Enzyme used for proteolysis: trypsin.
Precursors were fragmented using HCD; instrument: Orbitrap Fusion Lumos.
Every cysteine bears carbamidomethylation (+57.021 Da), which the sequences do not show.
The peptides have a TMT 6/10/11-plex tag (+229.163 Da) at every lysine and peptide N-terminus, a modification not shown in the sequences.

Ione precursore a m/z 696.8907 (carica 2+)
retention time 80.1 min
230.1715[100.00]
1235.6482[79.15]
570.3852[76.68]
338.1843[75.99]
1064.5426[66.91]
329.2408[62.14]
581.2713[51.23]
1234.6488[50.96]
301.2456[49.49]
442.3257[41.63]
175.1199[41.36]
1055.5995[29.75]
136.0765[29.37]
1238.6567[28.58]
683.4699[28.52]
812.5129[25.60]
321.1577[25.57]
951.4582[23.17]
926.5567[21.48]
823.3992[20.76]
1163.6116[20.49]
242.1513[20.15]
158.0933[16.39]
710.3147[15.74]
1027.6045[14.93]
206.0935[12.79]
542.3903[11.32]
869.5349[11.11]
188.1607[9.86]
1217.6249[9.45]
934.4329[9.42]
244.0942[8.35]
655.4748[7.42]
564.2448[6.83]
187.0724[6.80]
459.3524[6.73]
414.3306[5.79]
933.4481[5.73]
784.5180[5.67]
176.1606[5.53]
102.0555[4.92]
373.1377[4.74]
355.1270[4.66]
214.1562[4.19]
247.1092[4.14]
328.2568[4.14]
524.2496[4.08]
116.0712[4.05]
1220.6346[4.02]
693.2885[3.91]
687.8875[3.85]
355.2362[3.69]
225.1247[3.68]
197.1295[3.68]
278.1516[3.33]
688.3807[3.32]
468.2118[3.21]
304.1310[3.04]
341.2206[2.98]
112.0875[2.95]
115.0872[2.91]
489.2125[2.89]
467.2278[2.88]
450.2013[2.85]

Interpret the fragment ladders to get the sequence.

The precursor has m/z 696.8907 and charge 2+, which gives a neutral mass of 1391.767 Da.

y series, read from the C-terminus, starting from water plus a proton (19.018):
y1 175.1199: +156.1021 = R
y2 338.1843: +163.0644 = Y
y3 467.2278: +129.0435 = E
y4 524.2496: +57.0218 = G
y5 581.2713: +57.0217 = G
y6 710.3147: +129.0434 = E
y7 823.3992: +113.0845 = L/I
y8 951.4582: +128.0590 = Q
y9 1064.5426: +113.0844 = L/I
Step from the last y ion to MH+: 328.23 = V with the terminal +229.16

For the b series, read from the N-terminus and start from a proton (1.007):
b1 329.2408: +328.2335 = V with the terminal +229.16
b2 442.3257: +113.0849 = L/I
b3 570.3852: +128.0595 = Q
b4 683.4699: +113.0847 = L/I
b5 812.5129: +129.0430 = E
b6 869.5349: +57.0220 = G
b7 926.5567: +57.0218 = G
b8 1055.5995: +129.0428 = E
MH+ minus water minus the last b ion: 319.16 = possibly R + Y (order not shown)

Peptide match VLQIEGGEYR; calc. mass 1391.761 Da. The mass differences alone cannot distinguish L from I.

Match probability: 0.99
Matched peaks:
mz,ion
175.1199,y1
338.1843,y2
467.2278,y3
524.2496,y4
581.2713,y5
710.3147,y6
823.3992,y7
951.4582,y8
1064.5426,y9
329.2408,b1
442.3257,b2
570.3852,b3
683.4699,b4
812.5129,b5
869.5349,b6
926.5567,b7
1055.5995,b8
158.0933,y1-NH3
321.1577,y2-NH3
450.2013,y3-NH3
564.2448,y5-NH3
693.2885,y6-NH3
933.4481,y8-H2O
934.4329,y8-NH3
301.2456,a1
414.3306,a2
542.3903,a3
655.4748,a4
784.5180,a5
1027.6045,a8
687.8875,precursor-H2O++
688.3807,precursor-NH3++
187.0724,internal-EG
214.1562,internal-LQ-CO
242.1513,internal-LQ
244.0942,internal-EGG
355.2362,internal-LQI
373.1377,internal-EGGE
102.0555,E immonium
112.0875,R-NH3 immonium
136.0765,Y immonium
230.1715,cleaved tag